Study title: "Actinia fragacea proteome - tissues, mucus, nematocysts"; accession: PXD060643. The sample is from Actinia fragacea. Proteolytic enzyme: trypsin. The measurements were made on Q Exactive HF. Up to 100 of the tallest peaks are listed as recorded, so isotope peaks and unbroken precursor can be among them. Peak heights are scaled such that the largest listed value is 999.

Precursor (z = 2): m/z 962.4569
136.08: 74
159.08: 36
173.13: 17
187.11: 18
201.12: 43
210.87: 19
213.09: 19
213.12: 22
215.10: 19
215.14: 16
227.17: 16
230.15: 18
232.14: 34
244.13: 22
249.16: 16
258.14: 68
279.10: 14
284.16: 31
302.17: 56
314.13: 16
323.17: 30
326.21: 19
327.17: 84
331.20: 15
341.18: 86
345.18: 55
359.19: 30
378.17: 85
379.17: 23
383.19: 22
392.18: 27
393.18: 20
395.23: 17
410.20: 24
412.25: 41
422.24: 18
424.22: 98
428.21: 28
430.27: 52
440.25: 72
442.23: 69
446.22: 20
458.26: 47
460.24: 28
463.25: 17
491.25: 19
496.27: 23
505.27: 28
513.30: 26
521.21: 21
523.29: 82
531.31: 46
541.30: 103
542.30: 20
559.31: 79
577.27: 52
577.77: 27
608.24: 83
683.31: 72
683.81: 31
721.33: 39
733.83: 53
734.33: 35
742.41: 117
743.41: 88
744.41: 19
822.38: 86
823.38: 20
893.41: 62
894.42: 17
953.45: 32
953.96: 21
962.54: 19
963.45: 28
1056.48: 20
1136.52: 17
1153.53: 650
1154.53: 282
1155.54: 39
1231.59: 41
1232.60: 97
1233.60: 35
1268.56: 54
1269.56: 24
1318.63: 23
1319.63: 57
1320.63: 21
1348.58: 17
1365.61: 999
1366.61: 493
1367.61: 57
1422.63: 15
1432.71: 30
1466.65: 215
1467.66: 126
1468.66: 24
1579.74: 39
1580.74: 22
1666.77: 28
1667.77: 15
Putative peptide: TGVSLTPDPYATISC[Carbamidomethyl]EGR, 99%
PTMs: carbamidomethylation on C15; Molecular formula: C81H130N22O30S; Calculated monoisotopic mass: 1922.9044 Da; Precursor mass error: -2.7 ppm; Bonds covered: 14 of 17; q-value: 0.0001; Neutral mass: 1922.899 Da; Order not fixed by the main ion series: T1-G2, C15-E16, G17-R18
Matched peaks: y2+ 232.14, y4+ 521.21, y5+ 608.24, y6+ 721.33, y7+ 822.38, y8+ 893.41, y9+ 1056.48, y10+ 1153.53, y10++ 577.27, y11+ 1268.56, y12+ 1365.61, y12++ 683.31, y13+ 1466.65, y13++ 733.83, y14+ 1579.74, y15+ 1666.77, b2+ 159.08, b3+ 258.14, b4+ 345.18, b5+ 458.26, b6+ 559.31, y12-NH3+ 1348.58, b4-H2O+ 327.17, b5-H2O+ 440.25, b6-H2O+ 541.30, a3+ 230.15, a5+ 430.27, a6+ 531.31, precursor-H2O++ 953.45, int(SL-CO) 173.13, int(VS) 187.11, int(SL) 201.12, int(PD) 213.09, int(LT) 215.14, int(GVS) 244.13, int(SLT-H2O) 284.16, int(SLT) 302.17, int(TPD) 314.13, immonium Y 136.08, b6-H2O+ isotope 542.30, y10++ isotope 577.77, y12++ isotope 683.81, y13++ isotope 734.33, y7+ isotope 823.38, y8+ isotope 894.42, precursor-H2O++ isotope 953.96, y10+ isotope 1154.53, y10+ 2nd isotope 1155.54, y11+ isotope 1269.56, y12+ isotope 1366.61, y12+ 2nd isotope 1367.61, y13+ isotope 1467.66, y13+ 2nd isotope 1468.66, y14+ isotope 1580.74, y15+ isotope 1667.77
Probable second peptide in the scan: VDYILSPYNDPGSGPVTK, charge 2, m/z 961.48; its peaks: b2+ 215.10, b3+ 378.17, b4+ 491.25, y8+ 742.41, y12+ 1231.59, y13+ 1318.63